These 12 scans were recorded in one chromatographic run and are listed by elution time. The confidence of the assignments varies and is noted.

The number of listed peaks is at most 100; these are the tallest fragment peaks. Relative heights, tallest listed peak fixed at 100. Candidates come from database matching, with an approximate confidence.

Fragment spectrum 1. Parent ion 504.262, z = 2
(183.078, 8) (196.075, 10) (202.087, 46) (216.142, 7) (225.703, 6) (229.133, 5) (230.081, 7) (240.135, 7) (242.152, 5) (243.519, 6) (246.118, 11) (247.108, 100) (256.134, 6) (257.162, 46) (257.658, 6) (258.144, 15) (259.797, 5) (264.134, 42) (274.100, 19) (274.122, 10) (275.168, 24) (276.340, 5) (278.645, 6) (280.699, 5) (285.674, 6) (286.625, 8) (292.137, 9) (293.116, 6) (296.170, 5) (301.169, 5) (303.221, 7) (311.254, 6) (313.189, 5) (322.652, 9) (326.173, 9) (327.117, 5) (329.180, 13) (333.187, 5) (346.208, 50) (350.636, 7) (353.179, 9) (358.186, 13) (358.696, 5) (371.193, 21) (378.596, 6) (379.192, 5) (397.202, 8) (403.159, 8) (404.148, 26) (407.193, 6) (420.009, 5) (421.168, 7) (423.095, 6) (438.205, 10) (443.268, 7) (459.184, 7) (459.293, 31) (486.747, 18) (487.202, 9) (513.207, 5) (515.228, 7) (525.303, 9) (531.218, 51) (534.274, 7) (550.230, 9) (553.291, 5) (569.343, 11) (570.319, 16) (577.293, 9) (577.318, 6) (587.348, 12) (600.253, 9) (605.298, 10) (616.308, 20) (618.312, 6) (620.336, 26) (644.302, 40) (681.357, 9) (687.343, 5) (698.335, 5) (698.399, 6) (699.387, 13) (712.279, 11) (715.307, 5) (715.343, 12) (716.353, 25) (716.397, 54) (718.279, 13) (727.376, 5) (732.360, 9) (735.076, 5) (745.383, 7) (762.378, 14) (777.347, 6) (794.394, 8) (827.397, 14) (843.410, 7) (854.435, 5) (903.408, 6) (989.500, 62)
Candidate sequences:
1) QYEQLAQK (prob. 99%)
Specificity: one end was not made by the enzyme | Stretches of unproven order: Q1-Y2, Q7-K8
Assigned peaks: y2-H2O at 257.16, y2-NH3 at 258.14, a2 at 264.13, b2-H2O at 274.12, y2 at 275.17, y3-NH3 at 329.18, y3 at 346.21, int EQL-H2O at 353.18, y6++ at 358.70, int EQL at 371.19, b3-H2O at 403.16, b3-NH3 at 404.15, b3 at 421.17, y4 at 459.29, b4-H2O at 531.22, y5-NH3 at 570.32, y5 at 587.35, b5-H2O at 644.30, b6-H2O at 715.34, y6 at 716.40, b7-H2O at 843.41

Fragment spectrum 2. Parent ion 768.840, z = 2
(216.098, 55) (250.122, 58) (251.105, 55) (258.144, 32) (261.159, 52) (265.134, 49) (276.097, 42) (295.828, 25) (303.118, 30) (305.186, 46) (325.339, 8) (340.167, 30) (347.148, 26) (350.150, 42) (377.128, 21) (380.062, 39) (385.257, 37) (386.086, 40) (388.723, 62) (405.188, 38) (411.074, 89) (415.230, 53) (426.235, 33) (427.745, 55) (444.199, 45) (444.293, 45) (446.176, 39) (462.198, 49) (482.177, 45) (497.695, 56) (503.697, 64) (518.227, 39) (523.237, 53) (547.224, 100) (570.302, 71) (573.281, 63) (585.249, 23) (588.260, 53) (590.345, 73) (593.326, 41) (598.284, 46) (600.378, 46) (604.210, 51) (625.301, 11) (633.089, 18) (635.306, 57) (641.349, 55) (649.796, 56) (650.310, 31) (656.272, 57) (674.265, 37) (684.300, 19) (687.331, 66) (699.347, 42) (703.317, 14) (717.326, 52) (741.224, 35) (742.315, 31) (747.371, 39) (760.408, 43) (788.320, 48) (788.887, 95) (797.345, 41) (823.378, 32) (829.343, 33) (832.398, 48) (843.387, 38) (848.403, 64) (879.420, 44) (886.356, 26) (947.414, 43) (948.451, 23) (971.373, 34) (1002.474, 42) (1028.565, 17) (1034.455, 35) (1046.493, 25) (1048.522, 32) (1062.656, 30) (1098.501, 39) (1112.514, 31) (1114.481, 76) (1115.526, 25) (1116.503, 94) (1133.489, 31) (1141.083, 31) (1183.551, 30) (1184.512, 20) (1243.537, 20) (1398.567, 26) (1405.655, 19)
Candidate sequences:
1) MGSQSVDDFHQGTK (prob. 70%)
Assigned peaks: b3 at 276.10, y3 at 305.19, y4-H2O at 415.23, y5 at 570.30, y6-H2O at 699.35, y13++ at 703.32, y7 at 832.40, y8 at 947.41, y9 at 1046.49, y10-H2O at 1115.53, y10-NH3 at 1116.50, y13 at 1405.66

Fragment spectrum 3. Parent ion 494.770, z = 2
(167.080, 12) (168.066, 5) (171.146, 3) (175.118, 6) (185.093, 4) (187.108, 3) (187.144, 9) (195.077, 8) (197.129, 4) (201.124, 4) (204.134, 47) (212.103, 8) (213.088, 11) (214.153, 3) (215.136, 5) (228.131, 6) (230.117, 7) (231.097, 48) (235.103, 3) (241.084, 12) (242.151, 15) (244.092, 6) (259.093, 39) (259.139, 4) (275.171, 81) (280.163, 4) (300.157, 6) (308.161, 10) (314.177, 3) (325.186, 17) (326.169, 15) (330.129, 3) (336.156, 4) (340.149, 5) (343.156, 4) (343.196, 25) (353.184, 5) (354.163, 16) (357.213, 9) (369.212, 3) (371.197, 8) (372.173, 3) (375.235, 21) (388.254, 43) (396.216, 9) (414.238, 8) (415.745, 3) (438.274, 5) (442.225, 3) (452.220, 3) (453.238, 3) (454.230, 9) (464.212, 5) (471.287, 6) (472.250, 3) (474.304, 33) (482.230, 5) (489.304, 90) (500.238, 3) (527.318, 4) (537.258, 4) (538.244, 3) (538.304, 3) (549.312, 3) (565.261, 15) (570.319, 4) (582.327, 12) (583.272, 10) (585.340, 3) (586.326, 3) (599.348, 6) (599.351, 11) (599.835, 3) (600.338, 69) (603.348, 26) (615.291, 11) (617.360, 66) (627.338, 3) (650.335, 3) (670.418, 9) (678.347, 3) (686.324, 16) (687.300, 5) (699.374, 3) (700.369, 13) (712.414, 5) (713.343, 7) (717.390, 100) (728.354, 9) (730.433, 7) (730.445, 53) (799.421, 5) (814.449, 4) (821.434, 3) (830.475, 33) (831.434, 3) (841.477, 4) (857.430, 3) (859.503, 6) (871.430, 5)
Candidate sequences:
1) EELQTLAGK (prob. 99%)
Specificity: one end was not made by the enzyme | Stretches of unproven order: G8-K9
Assigned peaks: y2-NH3 at 187.11, y2 at 204.13, int LQ-CO at 214.15, a2 at 231.10, b2-H2O at 241.08, int LQ at 242.15, b2 at 259.09, y3 at 275.17, int LQT-H2O at 325.19, int LQT at 343.20, b3-H2O at 354.16, y7-NH3++ at 357.21, b3 at 372.17, y4 at 388.25, y5-H2O at 471.29, b4-H2O at 482.23, y5 at 489.30, b4 at 500.24, b5-H2O at 583.27, y6-H2O at 599.35, y6-NH3 at 600.34, y6 at 617.36, y7 at 730.45, y8-H2O at 841.48

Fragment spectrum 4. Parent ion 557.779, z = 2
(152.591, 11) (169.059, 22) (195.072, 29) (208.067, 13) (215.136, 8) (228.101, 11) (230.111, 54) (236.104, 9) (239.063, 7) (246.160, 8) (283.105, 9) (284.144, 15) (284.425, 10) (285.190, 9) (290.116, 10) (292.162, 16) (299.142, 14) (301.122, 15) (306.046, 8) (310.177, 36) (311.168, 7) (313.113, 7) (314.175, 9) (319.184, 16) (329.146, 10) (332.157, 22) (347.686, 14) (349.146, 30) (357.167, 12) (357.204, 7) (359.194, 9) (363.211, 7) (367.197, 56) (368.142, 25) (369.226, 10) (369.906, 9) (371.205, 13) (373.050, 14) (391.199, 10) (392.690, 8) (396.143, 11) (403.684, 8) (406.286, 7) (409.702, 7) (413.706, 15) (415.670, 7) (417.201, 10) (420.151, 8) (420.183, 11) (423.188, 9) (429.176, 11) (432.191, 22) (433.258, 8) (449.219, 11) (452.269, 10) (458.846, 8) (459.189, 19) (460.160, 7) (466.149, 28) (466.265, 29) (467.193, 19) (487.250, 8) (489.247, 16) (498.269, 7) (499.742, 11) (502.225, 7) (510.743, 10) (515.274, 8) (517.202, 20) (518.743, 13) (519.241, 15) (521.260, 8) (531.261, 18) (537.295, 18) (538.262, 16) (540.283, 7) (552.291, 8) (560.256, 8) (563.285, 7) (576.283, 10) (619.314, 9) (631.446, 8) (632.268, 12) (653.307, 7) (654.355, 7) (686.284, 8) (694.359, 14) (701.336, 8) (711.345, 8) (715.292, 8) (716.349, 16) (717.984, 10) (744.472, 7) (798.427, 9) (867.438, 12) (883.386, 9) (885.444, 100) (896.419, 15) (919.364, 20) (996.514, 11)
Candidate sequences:
1) TQSNFAVGYK (prob. 99%)
Specificity: one end was not made by the enzyme | Stretches of unproven order: T1-Q2, N4-F5, Y9-K10
Assigned peaks: b2 at 230.11, y2-H2O at 292.16, y2 at 310.18, y3 at 367.20, y7-NH3++ at 391.20, int SNFA at 420.18, y4 at 466.27, y5 at 537.30, b5-H2O at 560.26, b6-NH3 at 632.27, y7 at 798.43, y8-H2O at 867.44, y8 at 885.44

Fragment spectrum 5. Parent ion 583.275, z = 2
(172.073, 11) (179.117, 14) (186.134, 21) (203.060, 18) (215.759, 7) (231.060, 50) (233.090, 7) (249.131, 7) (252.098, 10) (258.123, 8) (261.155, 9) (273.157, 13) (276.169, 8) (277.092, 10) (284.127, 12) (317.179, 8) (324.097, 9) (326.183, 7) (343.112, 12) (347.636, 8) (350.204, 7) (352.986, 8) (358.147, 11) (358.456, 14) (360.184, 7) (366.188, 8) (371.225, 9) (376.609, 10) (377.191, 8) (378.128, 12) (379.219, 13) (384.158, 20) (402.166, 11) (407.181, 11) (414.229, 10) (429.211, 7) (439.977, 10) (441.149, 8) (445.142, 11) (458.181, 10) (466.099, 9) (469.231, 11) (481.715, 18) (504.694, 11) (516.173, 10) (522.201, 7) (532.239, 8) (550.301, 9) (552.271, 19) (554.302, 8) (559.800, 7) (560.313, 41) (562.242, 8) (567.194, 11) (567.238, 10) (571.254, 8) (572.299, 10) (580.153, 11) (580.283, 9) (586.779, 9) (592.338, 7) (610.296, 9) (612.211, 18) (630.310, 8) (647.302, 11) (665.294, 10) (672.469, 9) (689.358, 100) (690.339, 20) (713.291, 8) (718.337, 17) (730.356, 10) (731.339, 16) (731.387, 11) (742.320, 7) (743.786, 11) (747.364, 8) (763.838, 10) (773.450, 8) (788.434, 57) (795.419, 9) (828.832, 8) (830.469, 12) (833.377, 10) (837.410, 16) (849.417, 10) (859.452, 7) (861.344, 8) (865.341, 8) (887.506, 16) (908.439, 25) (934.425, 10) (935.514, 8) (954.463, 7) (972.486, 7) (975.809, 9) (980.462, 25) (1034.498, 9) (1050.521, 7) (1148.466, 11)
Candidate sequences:
1) DDFVETGNIR (prob. 99%)
Specificity: one end was not made by the enzyme | Stretches of unproven order: T6-R10
Assigned peaks: b2 at 231.06, b3 at 378.13, y5 at 560.31, y6 at 689.36, y7 at 788.43, y9 at 1050.52

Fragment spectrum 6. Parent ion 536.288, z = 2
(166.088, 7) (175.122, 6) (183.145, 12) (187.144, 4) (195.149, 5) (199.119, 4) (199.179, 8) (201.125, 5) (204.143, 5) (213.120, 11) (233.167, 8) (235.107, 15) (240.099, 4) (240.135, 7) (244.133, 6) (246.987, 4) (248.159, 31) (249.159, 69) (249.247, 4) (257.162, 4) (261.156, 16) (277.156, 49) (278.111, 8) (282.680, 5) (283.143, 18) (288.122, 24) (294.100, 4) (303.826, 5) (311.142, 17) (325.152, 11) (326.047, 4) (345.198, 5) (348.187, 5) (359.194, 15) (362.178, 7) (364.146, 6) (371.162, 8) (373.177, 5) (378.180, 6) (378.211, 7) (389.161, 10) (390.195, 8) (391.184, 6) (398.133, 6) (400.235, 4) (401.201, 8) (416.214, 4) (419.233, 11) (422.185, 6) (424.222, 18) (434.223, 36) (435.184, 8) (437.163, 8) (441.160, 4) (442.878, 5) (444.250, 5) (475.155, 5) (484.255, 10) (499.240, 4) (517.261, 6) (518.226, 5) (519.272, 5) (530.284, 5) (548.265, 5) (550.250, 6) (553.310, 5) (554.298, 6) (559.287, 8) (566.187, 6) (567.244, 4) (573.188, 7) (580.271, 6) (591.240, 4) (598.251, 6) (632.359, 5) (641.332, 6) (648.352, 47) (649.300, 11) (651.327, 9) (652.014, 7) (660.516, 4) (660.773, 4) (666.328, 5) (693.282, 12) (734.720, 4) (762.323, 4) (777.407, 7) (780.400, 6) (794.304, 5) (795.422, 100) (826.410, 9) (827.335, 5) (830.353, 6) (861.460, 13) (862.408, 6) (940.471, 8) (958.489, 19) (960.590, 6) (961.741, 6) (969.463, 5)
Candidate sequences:
1) IYFITGETK (prob. 99%)
Specificity: one end was not made by the enzyme | Stretches of unproven order: I4-T5, G6-E7, T8-K9
Assigned peaks: y2 at 248.16, a2 at 249.16, b2 at 277.16, y3-H2O at 359.19, int ITGE at 401.20, y4-H2O at 416.21, b3 at 424.22, y4 at 434.22, y5-H2O at 517.26, y6 at 648.35, y7-H2O at 777.41, y7 at 795.42, y8-H2O at 940.47, y8 at 958.49

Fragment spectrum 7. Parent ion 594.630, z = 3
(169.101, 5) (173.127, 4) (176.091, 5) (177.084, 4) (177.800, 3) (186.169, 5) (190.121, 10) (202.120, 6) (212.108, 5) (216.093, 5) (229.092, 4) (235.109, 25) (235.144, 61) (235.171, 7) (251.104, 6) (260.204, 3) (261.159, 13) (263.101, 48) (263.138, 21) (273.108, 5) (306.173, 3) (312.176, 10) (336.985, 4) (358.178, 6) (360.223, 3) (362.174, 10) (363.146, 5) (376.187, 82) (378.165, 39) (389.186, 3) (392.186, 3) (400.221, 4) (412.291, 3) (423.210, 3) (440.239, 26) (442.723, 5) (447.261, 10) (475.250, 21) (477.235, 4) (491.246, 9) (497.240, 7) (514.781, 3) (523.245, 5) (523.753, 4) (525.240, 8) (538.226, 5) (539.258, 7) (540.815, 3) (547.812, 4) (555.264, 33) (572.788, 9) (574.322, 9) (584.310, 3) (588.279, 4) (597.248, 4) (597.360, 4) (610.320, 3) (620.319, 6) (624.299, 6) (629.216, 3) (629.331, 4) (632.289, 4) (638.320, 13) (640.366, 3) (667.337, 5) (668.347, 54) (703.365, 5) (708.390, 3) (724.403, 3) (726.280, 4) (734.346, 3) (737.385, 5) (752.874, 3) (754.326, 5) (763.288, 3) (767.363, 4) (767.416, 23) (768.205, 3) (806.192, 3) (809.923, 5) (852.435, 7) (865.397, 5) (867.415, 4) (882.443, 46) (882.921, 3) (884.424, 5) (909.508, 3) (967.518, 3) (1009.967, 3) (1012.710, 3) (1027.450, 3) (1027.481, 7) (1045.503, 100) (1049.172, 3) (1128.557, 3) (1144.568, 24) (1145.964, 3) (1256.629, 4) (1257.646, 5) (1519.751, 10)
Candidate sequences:
1) YVDFLVYDVLDQHR (prob. 99%)
Specificity: one end was not made by the enzyme | Stretches of unproven order: H13-R14
Assigned peaks: y3-NH3++ at 212.11, int DF-CO at 235.11, a2 at 235.14, int FL at 261.16, int DF at 263.10, b2 at 263.14, y2 at 312.18, int DFL at 376.19, b3 at 378.17, y3-NH3 at 423.21, y3 at 440.24, int VYDV at 477.24, int LVYD at 491.25, a4 at 497.24, b4 at 525.24, y4 at 555.26, y9++ at 572.79, a5 at 610.32, b5-H2O at 620.32, y10++ at 629.33, b5 at 638.32, y5 at 668.35, b6 at 737.39, y6 at 767.42, y13++ at 809.92, y7 at 882.44, y8-H2O at 1027.48, y8 at 1045.50, y9 at 1144.57, y10 at 1257.65, y12 at 1519.75

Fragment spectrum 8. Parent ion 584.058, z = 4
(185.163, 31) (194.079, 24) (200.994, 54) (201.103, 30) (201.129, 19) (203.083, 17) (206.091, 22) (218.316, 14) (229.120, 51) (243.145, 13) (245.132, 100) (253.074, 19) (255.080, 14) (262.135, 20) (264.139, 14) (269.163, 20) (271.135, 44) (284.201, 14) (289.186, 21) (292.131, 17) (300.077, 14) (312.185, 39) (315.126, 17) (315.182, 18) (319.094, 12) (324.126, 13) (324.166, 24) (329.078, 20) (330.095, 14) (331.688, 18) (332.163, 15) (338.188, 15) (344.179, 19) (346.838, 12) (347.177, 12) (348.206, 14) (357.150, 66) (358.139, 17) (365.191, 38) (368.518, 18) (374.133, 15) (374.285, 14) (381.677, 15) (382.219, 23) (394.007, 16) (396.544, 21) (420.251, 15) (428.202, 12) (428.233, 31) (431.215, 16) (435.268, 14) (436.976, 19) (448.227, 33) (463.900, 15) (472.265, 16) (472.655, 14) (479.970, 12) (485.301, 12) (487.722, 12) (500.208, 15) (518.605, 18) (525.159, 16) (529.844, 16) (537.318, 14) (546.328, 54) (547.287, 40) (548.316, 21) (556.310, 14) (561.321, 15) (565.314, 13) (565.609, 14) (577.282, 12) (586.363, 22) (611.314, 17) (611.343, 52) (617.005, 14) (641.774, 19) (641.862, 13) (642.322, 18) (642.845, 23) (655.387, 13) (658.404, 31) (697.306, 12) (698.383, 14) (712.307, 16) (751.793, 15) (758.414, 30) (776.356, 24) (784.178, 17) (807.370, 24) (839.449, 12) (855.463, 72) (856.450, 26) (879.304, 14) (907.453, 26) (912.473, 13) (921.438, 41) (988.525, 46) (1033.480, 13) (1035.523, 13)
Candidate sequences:
1) LNHTVPSGDLLMLSPFWLHR (prob. 70%)
Assigned peaks: b6++ at 331.69, b3-H2O at 347.18, b3 at 365.19, y6++ at 428.23, b4-H2O at 448.23, a5 at 537.32, b5 at 565.31, y4 at 611.34, y11-NH3++ at 698.38, y5 at 758.41, y6 at 855.46, b9 at 921.44

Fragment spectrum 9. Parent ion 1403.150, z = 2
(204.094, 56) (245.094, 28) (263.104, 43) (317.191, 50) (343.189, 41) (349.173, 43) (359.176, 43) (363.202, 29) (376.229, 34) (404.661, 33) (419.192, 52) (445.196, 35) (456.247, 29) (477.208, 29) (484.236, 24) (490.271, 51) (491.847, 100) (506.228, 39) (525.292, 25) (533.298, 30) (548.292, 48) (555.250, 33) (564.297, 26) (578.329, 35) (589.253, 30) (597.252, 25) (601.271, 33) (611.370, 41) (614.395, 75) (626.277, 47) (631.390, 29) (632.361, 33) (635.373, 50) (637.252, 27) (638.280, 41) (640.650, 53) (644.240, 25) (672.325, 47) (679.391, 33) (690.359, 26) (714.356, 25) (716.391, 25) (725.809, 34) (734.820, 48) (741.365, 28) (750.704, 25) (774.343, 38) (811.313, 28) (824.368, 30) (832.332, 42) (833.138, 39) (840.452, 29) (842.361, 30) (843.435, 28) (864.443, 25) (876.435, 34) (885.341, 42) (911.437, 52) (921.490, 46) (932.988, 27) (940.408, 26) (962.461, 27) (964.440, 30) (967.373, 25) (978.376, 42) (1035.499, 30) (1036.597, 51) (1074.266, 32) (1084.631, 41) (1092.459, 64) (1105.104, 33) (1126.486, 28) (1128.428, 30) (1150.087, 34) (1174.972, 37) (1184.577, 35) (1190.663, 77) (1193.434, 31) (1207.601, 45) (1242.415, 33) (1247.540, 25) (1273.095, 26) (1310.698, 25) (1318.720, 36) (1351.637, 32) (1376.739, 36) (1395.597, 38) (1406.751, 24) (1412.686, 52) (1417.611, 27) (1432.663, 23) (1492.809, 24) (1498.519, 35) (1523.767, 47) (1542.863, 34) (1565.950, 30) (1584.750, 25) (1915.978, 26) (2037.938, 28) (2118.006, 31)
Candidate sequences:
1) PYGTVTAANSSFLTDGASAMLIMSEDR (prob. 60%)
Assigned peaks: b4 at 419.19, y4 at 506.23, y5 at 637.25, b7-H2O at 672.33, b7 at 690.36, b10 at 962.46, y25++ at 1273.10, y13 at 1395.60, b21-H2O at 2037.94

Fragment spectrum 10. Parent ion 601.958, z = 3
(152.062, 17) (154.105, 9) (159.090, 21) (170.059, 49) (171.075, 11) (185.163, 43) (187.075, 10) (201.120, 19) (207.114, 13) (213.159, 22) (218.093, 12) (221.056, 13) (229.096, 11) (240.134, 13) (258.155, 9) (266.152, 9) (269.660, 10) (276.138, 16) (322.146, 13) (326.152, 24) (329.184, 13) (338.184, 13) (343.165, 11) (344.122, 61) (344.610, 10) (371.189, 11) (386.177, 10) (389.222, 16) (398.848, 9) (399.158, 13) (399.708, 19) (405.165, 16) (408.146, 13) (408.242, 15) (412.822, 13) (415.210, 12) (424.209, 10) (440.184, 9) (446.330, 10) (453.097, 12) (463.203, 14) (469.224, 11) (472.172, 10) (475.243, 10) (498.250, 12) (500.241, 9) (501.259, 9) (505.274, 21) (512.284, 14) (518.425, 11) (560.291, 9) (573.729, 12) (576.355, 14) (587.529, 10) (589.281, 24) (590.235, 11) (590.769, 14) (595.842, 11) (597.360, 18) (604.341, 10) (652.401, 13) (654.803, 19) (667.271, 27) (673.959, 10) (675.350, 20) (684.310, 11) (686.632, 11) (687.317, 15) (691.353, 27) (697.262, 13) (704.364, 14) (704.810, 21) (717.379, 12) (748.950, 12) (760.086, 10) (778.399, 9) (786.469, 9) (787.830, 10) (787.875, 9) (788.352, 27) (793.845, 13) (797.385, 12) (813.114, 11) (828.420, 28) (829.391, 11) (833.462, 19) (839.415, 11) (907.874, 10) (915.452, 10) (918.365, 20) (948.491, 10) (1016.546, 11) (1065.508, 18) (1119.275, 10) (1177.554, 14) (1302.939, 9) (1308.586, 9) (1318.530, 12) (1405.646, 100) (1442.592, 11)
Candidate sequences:
1) LVWPMDFSHWMNIK (prob. 99%)
Specificity: one end was not made by the enzyme | Stretches of unproven order: L1-V2, D6-F7, M11-I13
Assigned peaks: immonium W at 159.09, a2 at 185.16, b2 at 213.16, y4 at 505.27, y9++ at 589.28, y10++ at 654.80, y5 at 691.35, y6 at 828.42, b13++ at 829.39, y7 at 915.45, y9 at 1177.55, y10 at 1308.59, y11 at 1405.65

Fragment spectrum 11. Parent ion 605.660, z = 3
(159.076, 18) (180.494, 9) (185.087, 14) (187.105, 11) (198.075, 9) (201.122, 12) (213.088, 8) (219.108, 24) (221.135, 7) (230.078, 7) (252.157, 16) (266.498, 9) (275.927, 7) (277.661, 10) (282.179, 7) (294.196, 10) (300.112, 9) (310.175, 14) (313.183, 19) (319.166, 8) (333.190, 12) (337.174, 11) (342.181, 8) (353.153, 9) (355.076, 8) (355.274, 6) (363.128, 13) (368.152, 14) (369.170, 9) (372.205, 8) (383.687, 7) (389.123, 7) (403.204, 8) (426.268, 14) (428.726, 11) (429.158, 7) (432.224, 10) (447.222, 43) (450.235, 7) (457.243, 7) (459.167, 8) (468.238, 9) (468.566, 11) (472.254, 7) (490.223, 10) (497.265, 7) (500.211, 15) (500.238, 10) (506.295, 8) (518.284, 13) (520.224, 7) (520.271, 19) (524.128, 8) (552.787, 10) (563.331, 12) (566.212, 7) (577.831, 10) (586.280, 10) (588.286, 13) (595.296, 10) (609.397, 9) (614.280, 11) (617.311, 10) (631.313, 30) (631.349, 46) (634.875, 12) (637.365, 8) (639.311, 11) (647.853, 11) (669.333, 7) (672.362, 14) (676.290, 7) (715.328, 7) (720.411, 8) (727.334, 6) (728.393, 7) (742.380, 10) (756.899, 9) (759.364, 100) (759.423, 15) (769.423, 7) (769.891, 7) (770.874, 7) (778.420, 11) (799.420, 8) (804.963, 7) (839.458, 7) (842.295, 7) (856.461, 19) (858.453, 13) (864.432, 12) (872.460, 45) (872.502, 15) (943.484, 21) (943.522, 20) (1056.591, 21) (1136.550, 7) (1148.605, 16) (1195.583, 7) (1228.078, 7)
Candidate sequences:
1) SPDAFIQLALQLAHYK (prob. 60%)
Assigned peaks: y2 at 310.18, int IQLA at 426.27, int DAFI at 447.22, b5-H2O at 500.21, b6 at 631.31, y5 at 631.35, y6-NH3 at 742.38, b7 at 759.36, y6 at 759.42, b8 at 872.46, y7 at 872.50, b9 at 943.48, y8 at 943.52, b10 at 1056.59

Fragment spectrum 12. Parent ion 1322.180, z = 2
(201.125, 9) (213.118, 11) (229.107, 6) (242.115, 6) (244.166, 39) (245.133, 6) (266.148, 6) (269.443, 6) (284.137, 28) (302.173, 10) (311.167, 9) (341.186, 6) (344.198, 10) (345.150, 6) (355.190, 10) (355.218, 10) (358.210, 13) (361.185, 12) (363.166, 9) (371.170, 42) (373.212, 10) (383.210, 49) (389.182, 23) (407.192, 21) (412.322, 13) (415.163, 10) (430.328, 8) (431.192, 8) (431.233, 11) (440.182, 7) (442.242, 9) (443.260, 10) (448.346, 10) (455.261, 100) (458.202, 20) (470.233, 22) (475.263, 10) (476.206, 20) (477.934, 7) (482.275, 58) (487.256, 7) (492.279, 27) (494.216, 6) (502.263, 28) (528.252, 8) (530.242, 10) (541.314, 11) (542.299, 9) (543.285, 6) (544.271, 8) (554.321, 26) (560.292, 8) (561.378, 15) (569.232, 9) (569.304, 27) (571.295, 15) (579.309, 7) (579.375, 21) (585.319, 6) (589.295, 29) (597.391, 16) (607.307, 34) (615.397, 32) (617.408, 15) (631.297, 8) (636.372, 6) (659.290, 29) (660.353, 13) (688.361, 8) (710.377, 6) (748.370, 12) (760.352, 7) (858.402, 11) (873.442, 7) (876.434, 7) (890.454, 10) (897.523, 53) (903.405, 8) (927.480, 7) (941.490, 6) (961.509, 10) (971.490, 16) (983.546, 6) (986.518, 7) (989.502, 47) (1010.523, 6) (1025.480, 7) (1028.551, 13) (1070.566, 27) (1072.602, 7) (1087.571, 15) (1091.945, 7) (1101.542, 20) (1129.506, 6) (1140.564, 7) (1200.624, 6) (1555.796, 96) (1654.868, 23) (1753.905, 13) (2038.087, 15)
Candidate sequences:
1) FGTTISPWVVPMDALMPFVVPNPK (prob. 90%)
Specificity: one end was not made by the enzyme | Stretches of unproven order: F1-T4, I5-S6, P7-W8, P11-L15, P17-V19, P23-K24
Assigned peaks: y2 at 244.17, int TIS at 302.17, y3-NH3 at 341.19, int PFV at 344.20, y3 at 358.21, int SPW at 371.17, int PWV at 383.21, b4-H2O at 389.18, b4 at 407.19, int PMDA at 415.16, int MDAL at 431.19, y4 at 455.26, int PWVV at 482.28, b5-H2O at 502.26, int PMDAL at 528.25, y5 at 554.32, a6 at 579.31, b6-H2O at 589.30, b6 at 607.31, y6-NH3 at 636.37, int PMDALM at 659.29, b8 at 890.45, y8 at 897.52, y17-H2O++ at 961.51, b9-H2O at 971.49, b9 at 989.50, y18-NH3++ at 1010.52, y9 at 1028.55, b10-H2O at 1070.57, y14 at 1555.80, y15 at 1654.87, y16 at 1753.91

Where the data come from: organism=Rattus norvegicus. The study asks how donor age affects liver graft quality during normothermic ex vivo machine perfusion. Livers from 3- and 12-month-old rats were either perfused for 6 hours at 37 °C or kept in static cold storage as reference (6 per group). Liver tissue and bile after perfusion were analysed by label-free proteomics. Experimental condition: strain: Sprague-Dawley; material: liver tissue. The proteins had been digested by trypsin. The experiment used impact II as its mass spectrometer.